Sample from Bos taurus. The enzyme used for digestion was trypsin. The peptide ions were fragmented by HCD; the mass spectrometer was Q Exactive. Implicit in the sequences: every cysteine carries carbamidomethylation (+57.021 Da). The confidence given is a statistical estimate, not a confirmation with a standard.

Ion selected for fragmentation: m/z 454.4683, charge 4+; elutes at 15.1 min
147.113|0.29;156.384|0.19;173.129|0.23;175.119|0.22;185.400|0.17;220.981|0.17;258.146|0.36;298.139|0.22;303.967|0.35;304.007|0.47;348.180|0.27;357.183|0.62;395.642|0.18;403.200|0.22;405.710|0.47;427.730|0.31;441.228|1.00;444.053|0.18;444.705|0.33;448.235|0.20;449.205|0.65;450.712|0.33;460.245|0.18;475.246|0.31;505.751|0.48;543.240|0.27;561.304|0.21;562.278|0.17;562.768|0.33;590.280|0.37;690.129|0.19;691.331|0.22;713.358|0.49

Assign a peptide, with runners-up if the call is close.
RKPDSEPAENTDEAQK
How sure: 0.99

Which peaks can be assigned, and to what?
  147.11 y1 +K
  475.25 y4 +EAQ
  590.28 y5 +D
  691.33 y6 +T
  713.36 b6
  357.18 b6++
  405.71 b7++ +P
  441.23 b8++ +A
  505.75 b9++ +E
  562.77 b10++ +N
  258.15 y2-NH3
  543.24 y10-NH3++
  348.18 b6-H2O++
  298.14 int EPA

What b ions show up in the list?
b6, b7, b8, b9 and b10.

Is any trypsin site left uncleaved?
Missed after R1; count 1.

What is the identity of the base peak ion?
The signal at m/z 441.228 corresponds to b8++, namely the first 8 residues (RKPDSEPA), charge 2+.

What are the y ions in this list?
y1, y4, y5 and y6.